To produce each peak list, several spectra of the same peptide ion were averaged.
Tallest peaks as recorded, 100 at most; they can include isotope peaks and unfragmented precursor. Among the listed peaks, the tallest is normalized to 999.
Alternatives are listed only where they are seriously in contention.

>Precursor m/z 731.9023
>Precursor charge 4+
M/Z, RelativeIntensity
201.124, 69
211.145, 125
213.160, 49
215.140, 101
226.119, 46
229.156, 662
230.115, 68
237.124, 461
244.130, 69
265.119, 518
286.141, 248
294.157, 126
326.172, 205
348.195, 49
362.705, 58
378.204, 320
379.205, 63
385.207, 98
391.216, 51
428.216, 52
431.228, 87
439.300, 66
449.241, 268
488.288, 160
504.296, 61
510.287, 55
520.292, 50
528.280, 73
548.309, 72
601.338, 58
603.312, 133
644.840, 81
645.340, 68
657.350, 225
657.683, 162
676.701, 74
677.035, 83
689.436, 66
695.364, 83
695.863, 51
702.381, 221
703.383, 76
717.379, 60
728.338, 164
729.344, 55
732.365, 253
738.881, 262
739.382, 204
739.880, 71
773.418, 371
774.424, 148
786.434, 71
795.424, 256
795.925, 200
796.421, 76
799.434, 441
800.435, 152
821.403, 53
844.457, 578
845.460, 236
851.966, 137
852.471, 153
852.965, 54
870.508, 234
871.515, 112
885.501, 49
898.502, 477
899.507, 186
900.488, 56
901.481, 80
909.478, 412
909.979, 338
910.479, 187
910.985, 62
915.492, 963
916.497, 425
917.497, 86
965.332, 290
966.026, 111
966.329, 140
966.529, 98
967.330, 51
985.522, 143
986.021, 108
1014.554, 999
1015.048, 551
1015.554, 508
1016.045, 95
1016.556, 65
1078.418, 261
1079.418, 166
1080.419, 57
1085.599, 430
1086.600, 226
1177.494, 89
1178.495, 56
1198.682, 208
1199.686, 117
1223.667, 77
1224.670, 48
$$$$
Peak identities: 510.29 y8^2; 644.84 y11^2; 695.36 y12^2; 738.88 y13^2; 795.42 y14^2; 851.97 y15^2; 909.48 y16^2; 966.03 y17^2; 1014.55 y18^2; 676.70 y18^3; 362.71 b6-NH3^2; 391.22 b7-NH3^2; 326.17 PID internal; 645.34 y11^2+i; 677.04 y18^3+i; 695.86 y12^2+i; 739.38 y13^2+i; 739.88 y13^2+2i; 795.93 y14^2+i; 796.42 y14^2+2i; 852.47 y15^2+i; 852.97 y15^2+2i; 909.98 y16^2+i; 910.48 y16^2+2i; 910.99 y16^2+3i; 966.53 y17^2+i; 1015.05 y18^2+i; 1015.55 y18^2+2i; 1016.05 y18^2+3i
Proposed peptide: RIEQLTGVPIDIISTGPDRTETMILR (confidence 90%)
Modified residues: none
Elemental formula: C126H218N36O41S
Calculated monoisotopic mass: 2923.5801 Da
Explained intensity: 31%

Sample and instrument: The biological material was derived from Escherichia coli. Ions fragmented via HCD.